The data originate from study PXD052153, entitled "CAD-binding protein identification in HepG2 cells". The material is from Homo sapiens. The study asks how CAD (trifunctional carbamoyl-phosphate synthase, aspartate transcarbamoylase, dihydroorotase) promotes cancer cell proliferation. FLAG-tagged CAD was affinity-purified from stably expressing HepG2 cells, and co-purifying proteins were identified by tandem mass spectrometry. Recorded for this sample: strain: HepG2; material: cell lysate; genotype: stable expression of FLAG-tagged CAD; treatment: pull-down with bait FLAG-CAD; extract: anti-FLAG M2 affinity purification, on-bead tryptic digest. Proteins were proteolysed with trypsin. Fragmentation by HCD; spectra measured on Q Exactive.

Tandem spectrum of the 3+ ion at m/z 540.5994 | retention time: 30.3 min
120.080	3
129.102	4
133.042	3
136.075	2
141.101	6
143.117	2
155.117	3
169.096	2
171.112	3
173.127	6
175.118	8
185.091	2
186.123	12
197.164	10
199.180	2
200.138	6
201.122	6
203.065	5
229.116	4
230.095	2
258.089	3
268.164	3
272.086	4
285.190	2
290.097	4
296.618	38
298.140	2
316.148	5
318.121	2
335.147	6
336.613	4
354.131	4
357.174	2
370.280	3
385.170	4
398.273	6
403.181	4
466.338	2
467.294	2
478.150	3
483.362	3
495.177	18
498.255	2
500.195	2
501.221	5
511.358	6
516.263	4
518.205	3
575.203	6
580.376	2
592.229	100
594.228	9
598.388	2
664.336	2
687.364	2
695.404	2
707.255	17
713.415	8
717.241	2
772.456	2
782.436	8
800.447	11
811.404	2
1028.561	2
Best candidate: (cam)-KVLISDSLDPC(cam)C(cam)R
Confidence: 80%
Competing matches: K(cam)VLISDSLDPC(cam)C(cam)R [10%]
Localization is not certain.
Protein match: D-3-phosphoglycerate dehydrogenase (PHGDH, O43175); Protein positions: 8-20; Organism: Homo sapiens
Marked peaks (best match):
175.118  y1 +R
335.147  y2 +C(cam)
495.177  y3 +C(cam)
592.229  y4 +P
296.618  y4(2+)
707.255  y5 +D
354.131  y5(2+)
186.123  b1 +(cam)-K
285.190  b2 +V
398.273  b3 +L
511.358  b4 +I
598.388  b5 +S
713.415  b6 +D
800.447  b7 +S
1028.561  b9 +LD
318.121  y2-NH3
478.150  y3-NH3
575.203  y4-NH3
268.164  b2-NH3
580.376  b5-H2O
695.404  b6-H2O
782.436  b7-H2O
370.280  a3
483.362  a4
772.456  a7
173.127  internal IS-CO
201.122  internal IS
203.065  internal SD
229.116  internal LD
230.095  internal PC(cam)-CO
258.089  internal PC(cam)
272.086  internal SDS-H2O
290.097  internal SDS
298.140  internal ISD-H2O
316.148  internal ISD
403.181  internal ISDS
133.042  immonium C(cam)